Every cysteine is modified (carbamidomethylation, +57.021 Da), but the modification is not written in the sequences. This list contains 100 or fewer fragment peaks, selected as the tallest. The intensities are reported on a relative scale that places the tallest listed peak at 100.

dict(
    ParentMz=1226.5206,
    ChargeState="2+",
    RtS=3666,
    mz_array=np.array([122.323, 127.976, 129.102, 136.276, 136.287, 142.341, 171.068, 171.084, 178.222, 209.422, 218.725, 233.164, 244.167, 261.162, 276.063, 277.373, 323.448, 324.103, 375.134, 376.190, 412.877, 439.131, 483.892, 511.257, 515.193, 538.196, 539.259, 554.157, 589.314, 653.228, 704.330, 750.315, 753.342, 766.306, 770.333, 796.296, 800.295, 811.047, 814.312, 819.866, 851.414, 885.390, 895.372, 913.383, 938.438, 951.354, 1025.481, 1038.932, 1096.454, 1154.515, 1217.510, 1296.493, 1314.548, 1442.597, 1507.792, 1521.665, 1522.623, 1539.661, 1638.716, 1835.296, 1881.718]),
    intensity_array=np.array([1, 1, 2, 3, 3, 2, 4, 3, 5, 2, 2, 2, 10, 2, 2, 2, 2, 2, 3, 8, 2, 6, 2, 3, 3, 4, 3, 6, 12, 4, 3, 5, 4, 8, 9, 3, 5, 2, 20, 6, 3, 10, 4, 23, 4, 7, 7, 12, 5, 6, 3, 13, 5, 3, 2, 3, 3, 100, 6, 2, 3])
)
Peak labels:
  129.102 y1-H2O
  233.164 a2
  244.167 y2
  261.162 b2
  324.103 int(YC)
  375.134 int(CDV)
  376.190 b3
  439.131 int(DYC)
  511.257 a4
  515.193 int(PQCE)
  538.196 int(YCDV)
  539.259 b4
  554.157 int(DYCD)
  589.314 y5
  704.330 y6
  770.333 y13²⁺
  796.296 b6-H2O
  814.312 b6
  819.866 y14²⁺
  851.414 y7
  885.390 a7
  895.372 b7-H2O
  913.383 b7
  938.438 y8
  1025.481 y9
  1038.932 y17²⁺
  1096.454 y18²⁺
  1154.515 y10
  1217.510 precursor-H2O²⁺
  1314.548 y11
  1442.597 y12
  1521.665 y13-H2O
  1522.623 y13-NH3
  1539.661 y13
  1638.716 y14
Best candidate: LFDYCDVPQCESSFDCGKPK (prob. 0.99)
Modifications: only the fixed ones; Formula: C105H154N26O36S3; Monoisotopic mass: 2451.0181 Da; Precursor mass error: +3.5 ppm; Backbone bonds with an ion: 14 of 19; Precursor neutral mass: 2451.027 Da; Order not shown by the fragments: L1-F2, C5-D6, C16-K18, P19-K20

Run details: The protease here was trypsin. How were the spectra acquired? On Orbitrap Fusion Lumos, using HCD.